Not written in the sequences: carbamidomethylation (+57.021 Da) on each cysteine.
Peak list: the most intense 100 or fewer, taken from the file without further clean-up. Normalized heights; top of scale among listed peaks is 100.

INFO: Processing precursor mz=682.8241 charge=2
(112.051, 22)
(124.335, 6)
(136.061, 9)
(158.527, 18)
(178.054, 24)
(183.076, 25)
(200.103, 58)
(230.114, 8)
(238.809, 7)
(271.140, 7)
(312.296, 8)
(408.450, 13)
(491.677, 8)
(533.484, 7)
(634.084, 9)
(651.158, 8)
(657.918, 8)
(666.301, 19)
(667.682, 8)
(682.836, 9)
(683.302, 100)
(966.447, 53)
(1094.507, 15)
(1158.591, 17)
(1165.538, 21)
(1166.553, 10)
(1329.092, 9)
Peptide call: AQAQSNVTQMMR (good)
Modified residues: none
Formula: C53H93N19O19S2
Theoretical neutral mass: 1363.6337 Da
Matched intensity: 41%
Cleavages seen: 4 of 11
Taxon: Escherichia coli
Residues whose order the peaks leave open: A1-Q2, S5-V7, T8-R12
Peak assignments: y5 666.301, y8 966.447, y9 1094.507, y10 1165.538, b2 200.103, b3 271.140, b2-NH3 183.076, int(TQ) 230.114

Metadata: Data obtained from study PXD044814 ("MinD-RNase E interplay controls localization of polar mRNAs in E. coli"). The sample is from Escherichia coli. The sample: strain: chi1488 (minicell-producing); material: minicells (cell poles); extract: anti-GFP pull-down of MS2-GFP-bound RNA, on-bead tryptic digest. For digestion, trypsin was used. Recorded on Q Exactive Plus. These are deconvoluted peaks, so an ion of higher charge, the precursor included, can appear at its 1+ m/z.